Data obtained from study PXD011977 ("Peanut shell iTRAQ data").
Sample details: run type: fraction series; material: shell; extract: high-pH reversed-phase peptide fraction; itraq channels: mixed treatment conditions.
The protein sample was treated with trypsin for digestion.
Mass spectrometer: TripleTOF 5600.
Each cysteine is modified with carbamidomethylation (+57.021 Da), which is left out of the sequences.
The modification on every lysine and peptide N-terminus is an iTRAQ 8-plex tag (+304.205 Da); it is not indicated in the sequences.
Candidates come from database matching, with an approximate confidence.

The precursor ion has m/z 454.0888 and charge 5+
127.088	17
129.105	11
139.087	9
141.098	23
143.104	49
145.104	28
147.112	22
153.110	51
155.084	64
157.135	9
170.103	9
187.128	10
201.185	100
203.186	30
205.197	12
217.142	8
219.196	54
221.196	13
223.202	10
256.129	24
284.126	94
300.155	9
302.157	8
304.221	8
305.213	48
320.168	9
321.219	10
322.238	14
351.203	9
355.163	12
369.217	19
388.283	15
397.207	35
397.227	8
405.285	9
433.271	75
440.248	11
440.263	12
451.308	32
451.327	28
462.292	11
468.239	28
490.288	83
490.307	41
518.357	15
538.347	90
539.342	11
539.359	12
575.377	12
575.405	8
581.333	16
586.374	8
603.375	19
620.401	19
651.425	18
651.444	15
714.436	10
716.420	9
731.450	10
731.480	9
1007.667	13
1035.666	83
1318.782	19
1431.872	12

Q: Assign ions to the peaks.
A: y1 451.308, y2 538.347, y3 651.425, y7^2 539.342, b1 433.271, b2 490.288, b3 603.375, b4 1035.666, b7 1318.782, b8 1431.872, b6-H2O^2 586.374, a2 462.292, a3 575.377, int GEL 300.155, int PGEL 397.207, int PGELA 468.239, int KPGE 716.420, intact tag 305.213

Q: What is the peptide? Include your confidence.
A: QGLKPGELAIISK 0.99